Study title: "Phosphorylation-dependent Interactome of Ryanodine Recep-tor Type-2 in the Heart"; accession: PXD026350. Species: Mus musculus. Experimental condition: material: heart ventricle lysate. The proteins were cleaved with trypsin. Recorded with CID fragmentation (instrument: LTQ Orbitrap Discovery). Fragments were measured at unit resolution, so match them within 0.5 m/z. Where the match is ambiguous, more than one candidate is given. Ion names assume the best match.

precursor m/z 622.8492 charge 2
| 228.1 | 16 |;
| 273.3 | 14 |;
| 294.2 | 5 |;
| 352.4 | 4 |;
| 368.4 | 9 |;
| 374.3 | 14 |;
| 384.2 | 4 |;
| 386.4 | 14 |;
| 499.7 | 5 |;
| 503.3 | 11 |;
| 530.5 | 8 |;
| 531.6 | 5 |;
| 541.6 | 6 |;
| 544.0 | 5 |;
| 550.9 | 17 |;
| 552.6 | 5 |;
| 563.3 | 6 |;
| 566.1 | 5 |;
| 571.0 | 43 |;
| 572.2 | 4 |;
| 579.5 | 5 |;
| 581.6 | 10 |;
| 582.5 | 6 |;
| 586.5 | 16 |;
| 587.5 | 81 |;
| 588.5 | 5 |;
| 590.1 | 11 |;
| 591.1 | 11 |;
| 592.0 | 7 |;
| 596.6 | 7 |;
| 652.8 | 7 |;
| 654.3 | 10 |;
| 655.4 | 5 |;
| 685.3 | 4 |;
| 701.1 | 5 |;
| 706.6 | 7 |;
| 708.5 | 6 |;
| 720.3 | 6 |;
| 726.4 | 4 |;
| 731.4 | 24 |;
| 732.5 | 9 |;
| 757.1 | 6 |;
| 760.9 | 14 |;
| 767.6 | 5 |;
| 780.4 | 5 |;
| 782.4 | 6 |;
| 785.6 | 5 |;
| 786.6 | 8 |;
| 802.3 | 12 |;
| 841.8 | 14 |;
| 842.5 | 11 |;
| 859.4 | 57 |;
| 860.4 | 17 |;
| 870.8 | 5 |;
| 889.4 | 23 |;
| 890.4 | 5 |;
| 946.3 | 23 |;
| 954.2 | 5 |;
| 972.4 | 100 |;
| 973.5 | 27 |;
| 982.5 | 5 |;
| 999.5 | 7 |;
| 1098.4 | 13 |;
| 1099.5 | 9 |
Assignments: 374.3 (y4) | 503.3 (y5) | 731.4 (y7) | 859.4 (y8) | 972.4 (y9) | 550.9 (y10++) | 273.3 (b2) | 386.4 (b3) | 999.5 (b9) | 1098.4 (b10) | 228.1 (y2-H2O) | 842.5 (y8-NH3) | 368.4 (b3-H2O) | 982.5 (b9-NH3) | 732.5 (y7 13C) | 860.4 (y8 13C) | 973.5 (y9 13C) | 1099.5 (b10 13C)
Proposed sequence: (+57.02)-SKLQEVEGAVK (prob. 0.65)
Precursor neutral mass: 1243.684 Da